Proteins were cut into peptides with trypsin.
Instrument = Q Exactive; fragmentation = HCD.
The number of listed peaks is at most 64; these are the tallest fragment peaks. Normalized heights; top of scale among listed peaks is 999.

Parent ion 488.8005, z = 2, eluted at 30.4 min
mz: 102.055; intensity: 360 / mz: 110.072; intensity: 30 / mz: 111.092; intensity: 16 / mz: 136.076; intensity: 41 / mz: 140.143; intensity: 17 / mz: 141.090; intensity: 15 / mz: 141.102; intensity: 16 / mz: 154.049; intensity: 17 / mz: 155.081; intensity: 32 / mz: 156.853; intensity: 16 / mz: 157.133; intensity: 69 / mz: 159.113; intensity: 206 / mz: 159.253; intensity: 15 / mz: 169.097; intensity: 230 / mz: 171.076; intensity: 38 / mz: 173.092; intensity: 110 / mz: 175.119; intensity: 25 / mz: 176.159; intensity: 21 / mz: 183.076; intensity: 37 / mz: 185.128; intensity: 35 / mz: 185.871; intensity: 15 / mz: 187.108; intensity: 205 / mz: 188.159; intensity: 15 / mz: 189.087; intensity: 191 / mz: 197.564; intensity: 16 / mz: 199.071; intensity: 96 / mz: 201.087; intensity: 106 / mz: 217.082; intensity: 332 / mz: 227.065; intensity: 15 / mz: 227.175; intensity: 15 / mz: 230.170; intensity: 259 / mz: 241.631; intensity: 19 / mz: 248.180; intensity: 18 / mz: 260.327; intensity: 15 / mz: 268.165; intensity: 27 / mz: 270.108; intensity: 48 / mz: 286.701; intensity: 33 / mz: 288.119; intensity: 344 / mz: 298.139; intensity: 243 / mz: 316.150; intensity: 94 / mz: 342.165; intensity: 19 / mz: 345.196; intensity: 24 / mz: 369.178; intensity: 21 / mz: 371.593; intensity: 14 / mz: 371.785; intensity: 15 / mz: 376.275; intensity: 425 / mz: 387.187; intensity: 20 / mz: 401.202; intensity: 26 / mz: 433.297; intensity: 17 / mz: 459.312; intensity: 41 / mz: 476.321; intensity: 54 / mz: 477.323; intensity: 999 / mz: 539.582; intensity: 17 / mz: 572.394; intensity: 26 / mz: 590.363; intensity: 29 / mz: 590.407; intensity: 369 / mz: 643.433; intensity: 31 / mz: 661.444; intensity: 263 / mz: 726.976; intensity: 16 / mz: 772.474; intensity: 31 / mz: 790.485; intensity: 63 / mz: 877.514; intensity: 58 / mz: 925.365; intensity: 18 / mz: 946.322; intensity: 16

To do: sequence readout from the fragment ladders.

Given a precursor m/z of 488.8005 and a charge of 2+, the neutral mass equals 975.586 Da.

Reading from the C-terminal end, the y series starts at water plus a proton (19.018):
y1 376.275: +357.257 = K(+229.16)
y2 477.323: +101.048 = T
y3 590.407: +113.084 = L/I
y4 661.444: +71.037 = A
y5 790.485: +129.041 = E
y6 877.514: +87.029 = S
Step from the final y ion to the whole peptide (MH+): 99.08 = V

Stepping through the b ions from the N-terminus, beginning from a proton (1.007):
b2 187.108: +186.101 = a gap that fits S + V (order open)
b3 316.150: +129.042 = E
b4 387.187: +71.037 = A
Delta (MH+ - H2O - last b): 571.40 = an unresolved gap

So the match is VSEALTK(+229.16), and its mass works out to 975.580 Da. Caveat: nothing in these steps tells L from I.

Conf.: secure, 99%
Annotation:
y1: 376.275
y2: 477.323
y3: 590.407
y4: 661.444
y5: 790.485
y6: 877.514
b2: 187.108
b3: 316.150
b4: 387.187
y2-H2O: 459.312
y3-H2O: 572.394
y4-H2O: 643.433
y5-H2O: 772.474
b2-H2O: 169.097
b3-H2O: 298.139
b4-H2O: 369.178
a2: 159.113
internal AL-CO: 157.133
internal EA-CO: 173.092
internal EA-H2O: 183.076
internal AL: 185.128
internal SE-CO: 189.087
internal SE-H2O: 199.071
internal EA: 201.087
internal SE: 217.082
internal SEA-H2O: 270.108
internal SEA: 288.119
internal SEAL: 401.202
immonium E: 102.055
cleaved tag: 230.170